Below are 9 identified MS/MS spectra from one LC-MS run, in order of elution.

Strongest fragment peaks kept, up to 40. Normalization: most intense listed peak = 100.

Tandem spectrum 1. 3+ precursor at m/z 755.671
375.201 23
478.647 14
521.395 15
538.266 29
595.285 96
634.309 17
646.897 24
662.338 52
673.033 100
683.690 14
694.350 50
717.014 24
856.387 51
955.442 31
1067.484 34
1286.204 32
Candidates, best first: {"YLTEHPDPNNENM[Oxidation]VGYNNK": 0.90}
Ions assigned:
ion	m/z
y5	595.285
b7	856.387
y6	694.350
b9	1067.484
y8	955.442
y4	538.266
y3	375.201

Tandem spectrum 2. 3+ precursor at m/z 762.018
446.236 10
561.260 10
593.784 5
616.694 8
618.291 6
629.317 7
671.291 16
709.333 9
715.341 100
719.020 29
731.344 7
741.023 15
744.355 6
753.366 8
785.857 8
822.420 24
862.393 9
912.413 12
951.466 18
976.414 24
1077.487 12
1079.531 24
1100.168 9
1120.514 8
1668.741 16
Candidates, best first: {"YREM[Oxidation]LLEQQTNM[Oxidation]PGDAAER": 0.99}
Ions assigned:
ion	m/z
y7	715.341
b8	1079.531
y9	976.414
b6	822.420
b7	951.466
y9-CH4SO	912.413
y4	446.236
y5	561.260
b5	709.333
b14^2+	862.393
y6	618.291

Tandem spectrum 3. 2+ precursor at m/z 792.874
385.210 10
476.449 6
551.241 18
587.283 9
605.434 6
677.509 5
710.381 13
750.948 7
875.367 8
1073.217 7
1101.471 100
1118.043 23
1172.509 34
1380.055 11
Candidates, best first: {"VDVVAPEQC[Carbamidomethyl]PEEGR": 0.90}
Ions assigned:
ion	m/z
y9	1101.471
y10	1172.509
y9^2+	551.241
b7	710.381
internal-DVVA	385.210
y5	587.283
y7	875.367

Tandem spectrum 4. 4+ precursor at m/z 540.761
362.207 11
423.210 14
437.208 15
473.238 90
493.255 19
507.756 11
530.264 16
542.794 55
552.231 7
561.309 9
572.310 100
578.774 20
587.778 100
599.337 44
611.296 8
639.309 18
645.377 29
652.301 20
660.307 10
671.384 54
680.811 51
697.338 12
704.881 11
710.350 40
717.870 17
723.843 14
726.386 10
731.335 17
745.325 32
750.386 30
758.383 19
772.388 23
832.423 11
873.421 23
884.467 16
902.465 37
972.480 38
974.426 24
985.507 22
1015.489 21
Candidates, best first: {"SIKEDHYVSDEGEVVYYK": 0.99}
Ions assigned:
ion	m/z
y4	572.310
b10^2+	587.778
y3	473.238
y5	671.384
b12^2+	680.811
b6	710.350
b8	972.480
b13^2+	745.325
b7	873.421
b10-H2O^2+	578.774
b11^2+	652.301
b9^2+	530.264
b7^2+	437.208

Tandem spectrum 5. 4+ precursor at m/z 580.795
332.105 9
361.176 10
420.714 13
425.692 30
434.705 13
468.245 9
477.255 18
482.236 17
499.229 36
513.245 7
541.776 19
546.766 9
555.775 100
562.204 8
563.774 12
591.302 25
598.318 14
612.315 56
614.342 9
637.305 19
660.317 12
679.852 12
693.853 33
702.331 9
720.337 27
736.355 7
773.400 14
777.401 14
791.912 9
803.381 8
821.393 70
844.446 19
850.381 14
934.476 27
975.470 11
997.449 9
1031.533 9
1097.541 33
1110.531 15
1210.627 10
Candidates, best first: {"IFSGRPDAHEIYITETDDIK": 0.90}
Ions assigned:
ion	m/z
b10^2+	555.775
y7	821.393
b11^2+	612.315
b12^2+	693.853
y9	1097.541
y6	720.337
y8	934.476
y5	591.302
b8	844.446
b10	1110.531
b7	773.400
y10	1210.627
b14-H2O^2+	791.912
b10-H2O^2+	546.766
y6-H2O	702.331
y7-H2O	803.381
y19^3+	736.355

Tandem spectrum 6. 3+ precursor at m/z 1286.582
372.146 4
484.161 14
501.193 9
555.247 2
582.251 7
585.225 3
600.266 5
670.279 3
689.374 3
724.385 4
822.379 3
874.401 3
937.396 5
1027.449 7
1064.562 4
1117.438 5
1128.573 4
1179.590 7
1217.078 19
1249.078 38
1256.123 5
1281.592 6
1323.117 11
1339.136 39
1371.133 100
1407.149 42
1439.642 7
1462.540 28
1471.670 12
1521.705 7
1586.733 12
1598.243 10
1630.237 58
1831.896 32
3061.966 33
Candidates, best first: {"QDQEVSTEEAPFPSLFSEEGEDLDKIDEM[Oxidation]EEIR": 0.90}
Protein's organism: Arabidopsis thaliana
Ions assigned:
ion	m/z
y23^2+	1371.133
y23-CH4SO^2+	1339.136
y21^2+	1249.078
y21-CH4SO^2+	1217.078
b4-NH3	484.161
b4	501.193
b5-H2O	582.251
y12	1521.705
b5	600.266
y7	937.396
b3	372.146
y6	822.379
b6-NH3	670.279

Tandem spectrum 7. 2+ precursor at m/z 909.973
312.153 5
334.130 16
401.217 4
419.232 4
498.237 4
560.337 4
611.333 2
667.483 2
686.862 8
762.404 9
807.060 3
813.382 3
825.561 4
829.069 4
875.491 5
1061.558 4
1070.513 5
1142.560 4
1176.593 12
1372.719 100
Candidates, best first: {"EFGIPVDWLSDTGVVGK": 0.90}
Ions assigned:
ion	m/z
y13	1372.719
y11	1176.593
y8	762.404
y13^2+	686.862
y9	875.491
internal-PVDW	498.237
y10	1061.558
y6	560.337

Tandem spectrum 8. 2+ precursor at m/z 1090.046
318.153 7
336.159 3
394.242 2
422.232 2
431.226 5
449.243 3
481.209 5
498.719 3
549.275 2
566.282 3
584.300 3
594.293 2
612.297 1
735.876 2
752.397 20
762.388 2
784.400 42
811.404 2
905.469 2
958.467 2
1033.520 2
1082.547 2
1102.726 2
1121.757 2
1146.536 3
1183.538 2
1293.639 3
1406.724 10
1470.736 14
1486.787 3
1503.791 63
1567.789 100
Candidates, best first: {"ISFTYPPNLSTFFEM[Oxidation]IQK": 0.90}
Protein's organism: Arabidopsis thaliana
Ions assigned:
ion	m/z
y13	1567.789
y13-CH4SO	1503.791
y13^2+	784.400
y13-CH4SO^2+	752.397
y12	1470.736
b4-H2O	431.226
y9	1146.536
internal-SFT	336.159
b4	449.243
y7	958.467
b9	1033.520
y12^2+	735.876
y6	811.404
b5-H2O	594.293
b5	612.297

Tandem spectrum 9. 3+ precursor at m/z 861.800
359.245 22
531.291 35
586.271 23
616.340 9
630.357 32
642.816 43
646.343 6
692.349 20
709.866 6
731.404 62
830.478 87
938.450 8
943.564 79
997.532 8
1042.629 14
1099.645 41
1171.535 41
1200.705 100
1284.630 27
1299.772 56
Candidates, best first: {"LSEGTGVNANNNIVTGVLVTVGDLAR": 0.90}
Ions assigned:
ion	m/z
y12	1200.705
y8	830.478
y9	943.564
y7	731.404
y13	1299.772
y11	1099.645
b12	1171.535
y5	531.291
y6	630.357
b13	1284.630
y3	359.245
y10	1042.629

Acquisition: Derived from Arabidopsis thaliana. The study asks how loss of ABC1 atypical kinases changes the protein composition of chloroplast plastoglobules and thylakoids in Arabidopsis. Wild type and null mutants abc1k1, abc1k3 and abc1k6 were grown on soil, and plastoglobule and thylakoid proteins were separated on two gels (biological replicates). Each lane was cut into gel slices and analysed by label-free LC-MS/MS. Conditions of this sample: strain: Col-0; time: 2.5 weeks growth; medium: soil, 16 hour photoperiod. Enzymatic digestion was performed using trypsin. Analysis was carried out on Q Exactive.